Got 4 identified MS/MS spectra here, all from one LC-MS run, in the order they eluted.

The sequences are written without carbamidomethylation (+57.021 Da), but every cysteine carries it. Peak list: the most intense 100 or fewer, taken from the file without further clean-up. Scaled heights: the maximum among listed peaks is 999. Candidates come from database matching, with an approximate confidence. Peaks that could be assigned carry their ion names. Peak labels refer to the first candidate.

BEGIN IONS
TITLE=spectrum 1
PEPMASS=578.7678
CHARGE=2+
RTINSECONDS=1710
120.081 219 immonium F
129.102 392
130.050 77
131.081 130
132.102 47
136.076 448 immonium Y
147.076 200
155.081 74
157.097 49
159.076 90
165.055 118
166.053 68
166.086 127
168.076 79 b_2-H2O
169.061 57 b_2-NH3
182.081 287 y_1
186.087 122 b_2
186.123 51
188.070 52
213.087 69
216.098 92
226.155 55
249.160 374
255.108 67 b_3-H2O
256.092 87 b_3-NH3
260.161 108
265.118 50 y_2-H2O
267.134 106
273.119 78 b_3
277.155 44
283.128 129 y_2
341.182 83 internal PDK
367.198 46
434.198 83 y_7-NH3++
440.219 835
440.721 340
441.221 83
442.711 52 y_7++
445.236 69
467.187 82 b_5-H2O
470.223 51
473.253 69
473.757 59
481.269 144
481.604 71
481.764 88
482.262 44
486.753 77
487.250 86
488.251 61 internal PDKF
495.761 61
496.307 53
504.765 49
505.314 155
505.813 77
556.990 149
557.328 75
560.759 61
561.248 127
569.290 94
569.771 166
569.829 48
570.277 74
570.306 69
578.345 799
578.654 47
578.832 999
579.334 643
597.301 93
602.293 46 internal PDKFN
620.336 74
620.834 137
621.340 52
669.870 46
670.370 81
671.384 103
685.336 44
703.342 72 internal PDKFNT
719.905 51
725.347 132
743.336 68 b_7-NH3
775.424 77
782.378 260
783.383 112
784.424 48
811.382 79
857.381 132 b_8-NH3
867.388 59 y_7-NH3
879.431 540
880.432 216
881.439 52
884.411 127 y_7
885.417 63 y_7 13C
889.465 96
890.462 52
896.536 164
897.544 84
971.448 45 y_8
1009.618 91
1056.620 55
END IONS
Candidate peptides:
1. QGSPDKFNTY: probable, 85%

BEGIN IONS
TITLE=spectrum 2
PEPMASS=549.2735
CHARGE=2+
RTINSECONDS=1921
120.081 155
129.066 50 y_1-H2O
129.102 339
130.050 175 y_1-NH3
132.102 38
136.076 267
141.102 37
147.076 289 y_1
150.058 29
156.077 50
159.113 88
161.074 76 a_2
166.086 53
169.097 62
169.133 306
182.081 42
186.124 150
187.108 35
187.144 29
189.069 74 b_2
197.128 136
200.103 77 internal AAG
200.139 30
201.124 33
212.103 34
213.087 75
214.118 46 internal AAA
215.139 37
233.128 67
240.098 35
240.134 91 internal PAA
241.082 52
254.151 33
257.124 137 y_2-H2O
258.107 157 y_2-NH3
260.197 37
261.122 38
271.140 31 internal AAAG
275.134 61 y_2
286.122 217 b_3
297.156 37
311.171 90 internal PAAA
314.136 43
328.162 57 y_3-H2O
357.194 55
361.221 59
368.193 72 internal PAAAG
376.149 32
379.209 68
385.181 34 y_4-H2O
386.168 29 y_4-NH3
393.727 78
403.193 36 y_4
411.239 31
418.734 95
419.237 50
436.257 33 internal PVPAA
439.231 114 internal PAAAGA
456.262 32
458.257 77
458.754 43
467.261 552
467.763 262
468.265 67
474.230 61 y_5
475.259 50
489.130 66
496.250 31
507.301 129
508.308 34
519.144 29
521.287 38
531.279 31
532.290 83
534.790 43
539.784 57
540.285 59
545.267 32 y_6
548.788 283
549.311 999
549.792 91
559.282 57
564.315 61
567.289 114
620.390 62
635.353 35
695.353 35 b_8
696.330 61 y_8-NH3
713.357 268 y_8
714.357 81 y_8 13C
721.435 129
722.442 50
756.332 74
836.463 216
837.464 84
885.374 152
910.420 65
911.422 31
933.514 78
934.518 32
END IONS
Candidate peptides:
1. GMPVPAAAGAQQ: confident, 99%

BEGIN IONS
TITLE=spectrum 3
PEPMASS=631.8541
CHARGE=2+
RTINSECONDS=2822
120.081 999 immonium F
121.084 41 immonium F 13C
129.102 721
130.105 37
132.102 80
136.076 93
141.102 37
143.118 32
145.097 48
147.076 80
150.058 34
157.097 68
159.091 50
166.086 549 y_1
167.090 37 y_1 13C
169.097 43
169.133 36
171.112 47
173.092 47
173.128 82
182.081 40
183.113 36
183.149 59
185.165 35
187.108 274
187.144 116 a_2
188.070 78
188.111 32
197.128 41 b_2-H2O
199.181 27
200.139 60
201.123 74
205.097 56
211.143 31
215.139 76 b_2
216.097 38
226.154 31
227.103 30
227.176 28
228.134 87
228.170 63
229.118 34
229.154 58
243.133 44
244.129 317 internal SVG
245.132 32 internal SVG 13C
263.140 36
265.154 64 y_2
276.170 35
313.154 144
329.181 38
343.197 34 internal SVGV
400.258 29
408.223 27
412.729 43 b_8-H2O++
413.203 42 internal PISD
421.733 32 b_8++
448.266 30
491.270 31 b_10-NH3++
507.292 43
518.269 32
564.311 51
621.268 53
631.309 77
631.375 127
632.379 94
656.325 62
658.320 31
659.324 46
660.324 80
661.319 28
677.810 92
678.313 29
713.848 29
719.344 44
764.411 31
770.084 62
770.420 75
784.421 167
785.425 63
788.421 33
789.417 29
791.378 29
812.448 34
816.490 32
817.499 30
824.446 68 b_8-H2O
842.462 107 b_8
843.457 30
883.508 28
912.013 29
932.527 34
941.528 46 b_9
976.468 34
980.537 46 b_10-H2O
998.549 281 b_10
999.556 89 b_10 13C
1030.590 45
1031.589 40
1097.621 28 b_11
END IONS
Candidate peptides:
1. TLKPISDSVGVF: probable, 90%

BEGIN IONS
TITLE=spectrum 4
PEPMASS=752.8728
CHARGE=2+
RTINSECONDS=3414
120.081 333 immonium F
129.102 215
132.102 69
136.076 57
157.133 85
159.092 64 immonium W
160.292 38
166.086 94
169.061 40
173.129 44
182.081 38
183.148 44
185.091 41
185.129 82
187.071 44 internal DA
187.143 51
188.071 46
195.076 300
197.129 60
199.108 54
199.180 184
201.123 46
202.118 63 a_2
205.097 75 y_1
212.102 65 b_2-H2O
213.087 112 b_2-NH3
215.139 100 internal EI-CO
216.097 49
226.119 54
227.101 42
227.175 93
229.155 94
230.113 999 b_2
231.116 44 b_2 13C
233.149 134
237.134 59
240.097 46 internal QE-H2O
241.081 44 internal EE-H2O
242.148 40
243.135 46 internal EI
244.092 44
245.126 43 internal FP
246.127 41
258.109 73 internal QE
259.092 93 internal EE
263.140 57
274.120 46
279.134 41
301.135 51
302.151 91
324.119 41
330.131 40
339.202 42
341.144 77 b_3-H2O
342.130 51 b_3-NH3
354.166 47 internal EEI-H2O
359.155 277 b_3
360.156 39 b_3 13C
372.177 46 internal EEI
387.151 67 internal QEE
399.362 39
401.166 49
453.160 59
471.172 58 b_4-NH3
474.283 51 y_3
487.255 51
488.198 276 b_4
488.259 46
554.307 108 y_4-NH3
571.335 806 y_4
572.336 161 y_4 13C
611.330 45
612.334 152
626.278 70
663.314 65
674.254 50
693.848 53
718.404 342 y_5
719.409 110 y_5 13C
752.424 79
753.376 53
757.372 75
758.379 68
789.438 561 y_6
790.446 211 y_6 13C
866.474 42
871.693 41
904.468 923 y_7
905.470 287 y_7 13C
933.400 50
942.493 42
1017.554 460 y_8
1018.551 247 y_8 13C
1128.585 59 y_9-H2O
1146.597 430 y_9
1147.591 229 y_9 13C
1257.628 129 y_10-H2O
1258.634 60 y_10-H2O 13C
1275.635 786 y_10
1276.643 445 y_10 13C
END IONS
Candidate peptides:
1. TQEEIDAFPRLW: confident, 99%

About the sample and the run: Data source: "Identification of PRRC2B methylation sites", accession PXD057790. The sample was obtained from Homo sapiens. The study asks whether arginines in the RG-rich regions of the human RNA-binding protein PRRC2B are methylated. HA-tagged PRRC2B was immunoprecipitated from transfected HEK 293T cells, digested with chymotrypsin and analysed by LC-MS/MS to map methylated arginines. Sample conditions: strain: HEK 293T; extract: chymotrypsin digest. The protease here was chymotrypsin. The peptide ions were fragmented by HCD; the mass spectrometer was Q Exactive.